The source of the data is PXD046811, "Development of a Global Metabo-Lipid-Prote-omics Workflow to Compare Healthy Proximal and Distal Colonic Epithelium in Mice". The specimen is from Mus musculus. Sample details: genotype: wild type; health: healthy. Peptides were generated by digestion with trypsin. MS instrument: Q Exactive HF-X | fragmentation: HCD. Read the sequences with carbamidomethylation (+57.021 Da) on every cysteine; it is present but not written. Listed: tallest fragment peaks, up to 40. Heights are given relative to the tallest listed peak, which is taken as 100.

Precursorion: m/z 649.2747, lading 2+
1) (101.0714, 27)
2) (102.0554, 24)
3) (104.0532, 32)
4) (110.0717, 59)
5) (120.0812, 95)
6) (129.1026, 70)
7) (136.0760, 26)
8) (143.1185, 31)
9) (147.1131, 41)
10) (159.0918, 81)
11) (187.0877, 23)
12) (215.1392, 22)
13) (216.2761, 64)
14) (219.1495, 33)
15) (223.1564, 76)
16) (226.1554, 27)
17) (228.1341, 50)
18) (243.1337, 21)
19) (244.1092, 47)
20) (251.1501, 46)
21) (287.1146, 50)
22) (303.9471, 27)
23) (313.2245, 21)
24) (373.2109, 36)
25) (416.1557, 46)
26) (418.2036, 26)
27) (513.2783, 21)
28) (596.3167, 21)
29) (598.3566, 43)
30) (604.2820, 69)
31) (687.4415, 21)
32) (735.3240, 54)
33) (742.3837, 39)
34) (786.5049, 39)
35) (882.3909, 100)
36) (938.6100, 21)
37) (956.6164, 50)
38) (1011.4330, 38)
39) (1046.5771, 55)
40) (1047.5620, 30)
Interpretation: (carb)-GWEFMWNER
Probability correct: 0.85
Mass error: +0.2 ppm
Bond coverage: 5 of 8
Precursor neutral mass: 1296.535 Da
Order taken from the database: G1-W2, N7-R9
Ion assignments:
y6	882.39
immonium F	120.08
immonium W	159.09
y4	604.28
y5	735.32
b2	287.11
b3	416.16
y7	1011.43
immonium M	104.05
y3	418.20
immonium E	102.06